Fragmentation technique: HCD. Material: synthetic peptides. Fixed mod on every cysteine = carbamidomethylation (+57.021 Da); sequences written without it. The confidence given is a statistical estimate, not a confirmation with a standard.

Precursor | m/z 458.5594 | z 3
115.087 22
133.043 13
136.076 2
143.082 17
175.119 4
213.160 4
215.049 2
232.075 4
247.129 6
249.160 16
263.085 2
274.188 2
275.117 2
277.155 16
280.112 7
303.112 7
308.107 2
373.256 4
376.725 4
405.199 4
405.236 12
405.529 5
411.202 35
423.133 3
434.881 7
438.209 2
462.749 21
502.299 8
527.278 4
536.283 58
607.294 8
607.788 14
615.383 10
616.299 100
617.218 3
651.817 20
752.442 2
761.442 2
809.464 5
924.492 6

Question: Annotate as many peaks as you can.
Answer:
a2: 115.087
immonium C(cam): 133.043
b2: 143.082
y1: 175.119
internal AC: 232.075
y2: 274.188
a3: 275.117
internal CF-CO: 280.112
b3: 303.112
internal CF: 308.107
y3: 373.256
y6++: 376.725
y7++: 405.236
y10+++: 411.202
internal CFD: 423.133
y11+++: 434.881
y8++: 462.749
y4: 502.299
y9-H2O++: 527.278
y9++: 536.283
y10-H2O++: 607.294
y10-NH3++: 607.788
y5: 615.383
y10++: 616.299
y11++: 651.817
y6: 752.442
y7: 809.464
y8: 924.492

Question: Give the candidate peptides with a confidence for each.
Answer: {"AACFDGHLEVVR": "99%"}